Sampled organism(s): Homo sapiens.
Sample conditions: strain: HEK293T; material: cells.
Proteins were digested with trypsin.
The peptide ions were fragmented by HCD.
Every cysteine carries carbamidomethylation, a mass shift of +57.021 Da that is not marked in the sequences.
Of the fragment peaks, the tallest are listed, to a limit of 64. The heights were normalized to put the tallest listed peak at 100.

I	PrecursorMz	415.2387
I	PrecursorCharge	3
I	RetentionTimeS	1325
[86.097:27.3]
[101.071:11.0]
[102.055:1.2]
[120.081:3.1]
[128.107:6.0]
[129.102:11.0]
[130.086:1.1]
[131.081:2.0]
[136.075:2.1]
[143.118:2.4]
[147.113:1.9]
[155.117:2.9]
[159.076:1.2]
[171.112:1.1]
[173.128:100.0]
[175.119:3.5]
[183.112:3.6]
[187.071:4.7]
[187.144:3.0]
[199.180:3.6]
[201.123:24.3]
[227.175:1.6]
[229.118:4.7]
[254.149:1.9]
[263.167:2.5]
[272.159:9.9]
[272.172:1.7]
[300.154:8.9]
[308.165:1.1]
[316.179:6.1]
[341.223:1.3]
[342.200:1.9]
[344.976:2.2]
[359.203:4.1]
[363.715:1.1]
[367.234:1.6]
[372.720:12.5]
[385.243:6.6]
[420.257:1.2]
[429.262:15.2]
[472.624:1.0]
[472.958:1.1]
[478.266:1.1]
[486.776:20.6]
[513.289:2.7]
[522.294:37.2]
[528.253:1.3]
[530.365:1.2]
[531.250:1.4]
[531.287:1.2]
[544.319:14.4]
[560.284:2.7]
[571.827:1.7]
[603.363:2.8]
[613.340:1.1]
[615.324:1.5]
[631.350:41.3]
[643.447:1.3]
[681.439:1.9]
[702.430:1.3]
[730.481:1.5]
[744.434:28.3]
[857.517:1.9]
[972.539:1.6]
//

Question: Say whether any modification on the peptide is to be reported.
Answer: Yes. Modification(s): deamidation on N4.

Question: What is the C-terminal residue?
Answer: Arginine, symbol R.

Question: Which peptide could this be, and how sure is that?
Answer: TVAN[+0.9840]LLSGKSPR
Assignment confidence: 99%
Close rivals: nothing close

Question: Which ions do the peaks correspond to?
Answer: 86.10 immonium L/I | 143.12 internal-VA-CO | 159.08 internal-AN[+0.9840]-CO | 171.11 internal-VA | 173.13 a2+ | 175.12 y1+ | 183.11 b2-H2O+ | 187.07 internal-AN[+0.9840] | 199.18 internal-LL-CO | 201.12 b2+ | 227.18 internal-LL | 229.12 internal-N[+0.9840]L | 254.15 b3-H2O+ | 272.16 b3+ | 272.17 y2+ | 300.15 internal-AN[+0.9840]L | 316.18 y6++ | 342.20 internal-N[+0.9840]LL | 359.20 y3+ | 363.72 y7-H2O++ | 372.72 y7++ | 420.26 y8-H2O++ | 429.26 y8++ | 513.29 y10-H2O++ | 522.29 y10++ | 544.32 y5+ | 571.83 y11++ | 613.34 y6-H2O+ | 631.35 y6+ | 744.43 y7+ | 857.52 y8+ | 972.54 b10+

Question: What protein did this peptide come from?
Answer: Treacle protein (TCOF1, Q13428), residues 147 to 158.

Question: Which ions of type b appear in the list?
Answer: b2, b3 and b10.

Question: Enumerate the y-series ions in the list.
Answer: y1, y2, y3, y5, y6, y7, y8, y10 and y11.

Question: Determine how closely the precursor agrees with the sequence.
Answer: That is an error of +0.9 ppm, since the calculated m/z is 415.2383.